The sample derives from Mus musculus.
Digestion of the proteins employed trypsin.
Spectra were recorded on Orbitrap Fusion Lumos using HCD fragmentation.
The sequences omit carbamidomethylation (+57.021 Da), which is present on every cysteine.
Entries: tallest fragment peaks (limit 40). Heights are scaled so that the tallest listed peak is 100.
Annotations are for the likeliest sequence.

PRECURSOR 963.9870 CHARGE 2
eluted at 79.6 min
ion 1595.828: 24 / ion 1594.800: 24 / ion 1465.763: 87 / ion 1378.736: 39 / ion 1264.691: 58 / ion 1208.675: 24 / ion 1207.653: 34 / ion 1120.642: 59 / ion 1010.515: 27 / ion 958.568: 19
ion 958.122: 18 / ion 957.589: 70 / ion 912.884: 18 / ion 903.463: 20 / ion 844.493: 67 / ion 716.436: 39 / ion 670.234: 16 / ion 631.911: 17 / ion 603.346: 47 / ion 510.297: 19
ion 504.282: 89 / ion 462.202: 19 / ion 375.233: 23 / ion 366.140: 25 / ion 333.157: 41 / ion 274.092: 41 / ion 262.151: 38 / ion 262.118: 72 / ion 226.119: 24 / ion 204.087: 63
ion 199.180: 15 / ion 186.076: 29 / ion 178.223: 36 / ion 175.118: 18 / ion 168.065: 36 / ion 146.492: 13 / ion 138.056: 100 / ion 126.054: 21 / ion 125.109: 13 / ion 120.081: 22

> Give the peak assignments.
504.282 (y4), 1465.763 (y13), 262.118 (b2), 957.589 (y8), 844.493 (y7), 1120.642 (y9), 1264.691 (y11), 603.346 (y5), 333.157 (b3), 716.436 (y6), 1378.736 (y12), 262.151 (y2), 1207.653 (y10), 1594.800 (y14), 375.233 (y3), 120.081 (F immonium), 462.202 (b4), 175.118 (y1)

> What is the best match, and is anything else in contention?
FNAESNGSYLQLVEISR (99%)

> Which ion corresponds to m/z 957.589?
That peak, m/z 957.589, is y8: the last 8 residues (LQLVEISR), charge 1+.

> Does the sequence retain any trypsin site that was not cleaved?
No, none.

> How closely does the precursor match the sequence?
With a calculated m/z of 963.9814, the error comes to +5.8 ppm.

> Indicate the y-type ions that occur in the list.
y1, y2, y3, y4, y5, y6, y7, y8, y9, y10, y11, y12, y13 and y14.